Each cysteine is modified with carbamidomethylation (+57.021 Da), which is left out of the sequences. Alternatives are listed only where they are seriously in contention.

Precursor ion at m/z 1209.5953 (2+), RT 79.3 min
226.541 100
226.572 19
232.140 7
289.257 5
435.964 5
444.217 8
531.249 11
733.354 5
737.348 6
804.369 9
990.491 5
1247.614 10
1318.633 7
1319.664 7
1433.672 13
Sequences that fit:
1. ILSINEDTVDAGVTSVCISPDGR 0.90
Calculated monoisotopic mass: 2417.1744 Da | Error: +0.7 ppm | Share of listed intensity explained: 30% | Backbone bonds with an ion: 7 of 22 | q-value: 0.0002
Ion assignments:
y14: 1433.672
y5: 531.249
y12: 1247.614
y7: 804.369
y4: 444.217
y2: 232.140
y13: 1318.633

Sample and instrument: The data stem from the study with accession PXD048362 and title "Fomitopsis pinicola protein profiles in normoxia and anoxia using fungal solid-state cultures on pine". Sample organism: Fomitopsis pinicola. Protease for the digest: trypsin. MS used: Orbitrap Exploris 480.